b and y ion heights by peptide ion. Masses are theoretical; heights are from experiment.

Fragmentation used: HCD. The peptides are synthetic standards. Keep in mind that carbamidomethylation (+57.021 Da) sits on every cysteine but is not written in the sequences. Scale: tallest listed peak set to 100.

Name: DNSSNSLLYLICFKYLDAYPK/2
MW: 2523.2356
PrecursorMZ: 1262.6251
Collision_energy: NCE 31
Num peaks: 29
147.113 10 y1
230.077 11 b2
244.166 100 y2
317.109 7 b3
404.141 4 b4
407.229 17 y3
478.266 23 y4
518.184 6 b5
593.293 12 y5
605.216 18 b6
706.377 8 y6
718.300 11 b7
831.384 12 b8
847.437 4 y13^2
869.440 17 y7
903.979 4 y14^2
994.448 14 b9
997.535 9 y8
1004.037 3 y16^2
1104.574 3 y18^2
1107.532 9 b10
1144.604 10 y9
1220.616 5 b11
1304.634 38 y10
1417.718 32 y11
1530.802 29 y12
1693.866 41 y13
1806.950 21 y14
1920.034 3 y15

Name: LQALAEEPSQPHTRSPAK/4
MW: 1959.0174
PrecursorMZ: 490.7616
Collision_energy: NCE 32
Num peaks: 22
147.113 5 y1
242.150 18 b2
313.187 28 b3
315.203 3 y3
398.725 5 y7^2
402.235 2 y4
402.551 34 y11^3
426.271 9 b4
447.251 30 y8^2
497.308 8 b5
511.281 4 y9^2
554.797 22 y10^2
558.336 2 y5
603.323 100 y11^2
626.351 9 b6
667.844 9 y12^2
732.365 6 y13^2
755.393 2 b7
767.884 10 y14^2
796.442 4 y7
893.495 27 y8
1108.586 1 y10

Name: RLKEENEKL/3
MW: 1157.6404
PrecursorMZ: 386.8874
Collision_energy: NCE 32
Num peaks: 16
132.102 55 y1
260.197 28 y2
264.169 26 b4^2
270.192 100 b2
328.690 13 b5^2
385.711 15 b6^2
389.239 7 y3
398.287 62 b3
450.233 23 b7^2
503.282 10 y4
514.280 21 b8^2
527.330 24 b4
632.325 5 y5
656.373 33 b5
770.416 33 b6
899.458 36 b7

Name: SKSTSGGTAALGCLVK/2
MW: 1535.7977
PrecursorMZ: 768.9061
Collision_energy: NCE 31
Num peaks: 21
147.113 47 y1
216.134 90 b2
246.181 22 y2
303.166 30 b3
359.265 10 y3
404.214 21 b4
491.246 12 b5
519.296 12 y4
576.317 33 y5
689.401 26 y6
725.390 13 y15^2
831.476 27 y8
932.523 10 y9
961.495 15 b11
989.545 30 y10
1046.566 68 y11
1133.598 73 y12
1178.547 12 b13
1234.646 48 y13
1291.631 16 b14
1321.678 100 y14

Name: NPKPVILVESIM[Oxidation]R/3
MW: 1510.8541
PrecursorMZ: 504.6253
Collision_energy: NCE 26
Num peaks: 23
175.119 7 y1
218.123 2 y3^2
261.639 2 y4^2
268.663 2 b5^2
322.154 10 y2
325.205 5 b6^2
326.160 3 y5^2
340.198 3 b3
375.694 10 y6^2
381.747 23 b7^2
431.281 11 b8^2
432.236 4 y7^2
435.238 12 y3
495.803 4 b9^2
522.270 47 y4
536.319 20 b5
539.319 2 b10^2
649.403 90 b6
651.313 100 y5
750.381 45 y6
762.487 75 b7
861.556 11 b8
863.466 9 y7

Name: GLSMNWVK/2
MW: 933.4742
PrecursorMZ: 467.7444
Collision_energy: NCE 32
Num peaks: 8
147.113 17 y1
171.113 32 b2
246.181 13 y2
258.145 6 b3
432.261 13 y3
546.303 29 y4
677.344 19 y5
764.376 100 y6

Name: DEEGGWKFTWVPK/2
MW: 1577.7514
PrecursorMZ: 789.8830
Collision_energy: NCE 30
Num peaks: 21
147.113 8 y1
244.166 100 y2
245.077 8 b2
343.234 5 y3
374.119 2 b3
488.162 3 b5
529.313 1 y4
603.327 7 y10^2
630.361 2 y5
667.848 6 y11^2
674.242 4 b6
732.370 3 y12^2
777.429 4 y6
802.337 2 b7
949.405 5 b8
1050.453 7 b9
1148.625 2 y9
1205.647 3 y10
1236.532 7 b10
1334.689 1 y11
1335.600 17 b11

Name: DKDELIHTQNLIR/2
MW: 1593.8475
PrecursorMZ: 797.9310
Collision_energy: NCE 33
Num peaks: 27
175.119 15 y1
244.129 8 b2
288.203 4 y2
359.156 13 b3
401.287 3 y3
441.251 6 y7^2
488.199 12 b4
497.793 4 y8^2
515.330 5 y4
554.335 3 y9^2
601.283 15 b5
618.857 8 y10^2
643.389 12 y5
676.370 9 y11^2
714.367 10 b6
740.418 13 y12^2
744.436 45 y6
851.426 9 b7
881.495 100 y7
952.473 3 b8
994.579 45 y8
1080.532 1 b9
1107.663 17 y9
1236.706 9 y10
1307.659 3 b11
1351.733 10 y11
1420.743 3 b12

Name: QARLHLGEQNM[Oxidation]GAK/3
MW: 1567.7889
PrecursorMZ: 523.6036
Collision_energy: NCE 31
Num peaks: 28
147.113 15 y1
218.150 5 y2
275.171 8 y3
303.677 70 b5^2
356.204 3 b3
360.219 28 b6^2
388.730 16 b7^2
422.207 4 y4
425.690 2 y8^2
453.251 13 b8^2
469.288 8 b4
482.232 21 y9^2
517.281 12 b9^2
536.250 12 y5
550.761 4 y10^2
574.302 17 b10^2
606.347 100 b5
647.820 4 b11^2
664.308 15 y6
676.330 16 b12^2
685.354 5 y12^2
711.849 9 b13^2
719.431 6 b6
720.872 9 y13^2
793.351 14 y7
850.372 69 y8
905.495 3 b8
963.456 13 y9

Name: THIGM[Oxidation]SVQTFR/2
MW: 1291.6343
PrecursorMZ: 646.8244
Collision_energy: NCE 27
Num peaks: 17
175.119 7 y1
239.114 100 b2
322.187 2 y2
352.198 45 b3
409.219 4 b4
423.235 4 y3
527.771 2 y9^2
551.294 5 y4
556.255 3 b5
596.301 15 y10^2
650.362 4 y5
737.394 8 y6
742.355 2 b7
870.414 2 b8
884.429 5 y7
941.451 47 y8
1054.535 46 y9

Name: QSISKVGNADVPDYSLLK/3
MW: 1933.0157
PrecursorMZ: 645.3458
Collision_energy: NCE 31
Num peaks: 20
147.113 10 y1
216.098 4 b2
260.197 9 y2
329.182 1 b3
373.281 4 y3
418.232 47 y7^2
460.313 6 y4
500.757 2 b10^2
623.376 19 y5
738.403 13 y6
759.912 2 y14^2
803.428 7 y15^2
835.456 100 y7
859.970 3 y16^2
903.486 4 y17^2
934.524 8 y8
1000.506 6 b10
1049.551 8 y9
1120.589 1 y10
1291.653 2 y12

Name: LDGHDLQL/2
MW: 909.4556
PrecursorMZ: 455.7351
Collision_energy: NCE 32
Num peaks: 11
132.102 44 y1
229.118 11 b2
260.160 2 y2
269.616 9 b5^2
326.158 6 b6^2
423.199 21 b4
538.226 100 b5
651.310 46 b6
682.352 2 y6
779.368 16 b7
797.379 6 y7